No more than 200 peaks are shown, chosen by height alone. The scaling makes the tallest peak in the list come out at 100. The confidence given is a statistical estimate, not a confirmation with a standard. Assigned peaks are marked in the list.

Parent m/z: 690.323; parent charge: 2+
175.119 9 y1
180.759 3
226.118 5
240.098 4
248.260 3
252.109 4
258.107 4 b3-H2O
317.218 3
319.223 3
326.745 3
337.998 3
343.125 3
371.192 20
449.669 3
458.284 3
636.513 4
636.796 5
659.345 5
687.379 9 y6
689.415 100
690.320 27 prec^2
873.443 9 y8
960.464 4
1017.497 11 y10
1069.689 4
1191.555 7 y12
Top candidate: TSSSGSGEGIENVR
Certainty: probable, 90%
Modified residues: none
Cleavages seen: 5 of 13
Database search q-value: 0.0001
From protein: phosphoenolpyruvate carboxykinase (GTP) (pck-3, Q9TYQ8)
Organism: Caenorhabditis elegans
Precursor neutral mass: 1378.631 Da

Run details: The sample was sourced from Caenorhabditis elegans. The sample: material: whole worm lysate, RNA bait pulldown; time: gravid adult; medium: NGM plates with E. coli HB101. Digestion: trypsin. The instrument was Q Exactive. Fragment peaks have been charge-reduced to 1+ wherever their charge could be determined.